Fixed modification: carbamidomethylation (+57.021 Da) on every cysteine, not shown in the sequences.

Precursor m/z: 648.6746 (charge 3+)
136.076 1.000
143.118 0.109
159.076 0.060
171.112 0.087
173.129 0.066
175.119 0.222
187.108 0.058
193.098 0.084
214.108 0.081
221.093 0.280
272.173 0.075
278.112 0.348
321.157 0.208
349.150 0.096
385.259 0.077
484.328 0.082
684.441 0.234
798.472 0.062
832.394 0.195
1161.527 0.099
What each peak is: 175.119 = y1; 272.173 = y2; 385.259 = y3; 484.328 = y4; 684.441 = y6; 832.394 = b8; 1161.527 = b11
Putative IDs:
1) GRGEDFVAVDDVSLVIPR, probable, 90%
Modified residues: none | Formula: C85H138N24O28 | Precursor mass error: -4.8 ppm | Intensity explained: 28% | Bond coverage: 7 of 17 | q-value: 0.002 | Precursor neutral mass: 1943.002 Da

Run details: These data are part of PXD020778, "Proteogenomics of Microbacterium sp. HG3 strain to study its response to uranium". In terms of species, the sample is from Microbacterium sp. Recorded for this sample: strain: HG3. The protein sample was treated with trypsin for digestion. The experiment used Q Exactive HF as its mass spectrometer.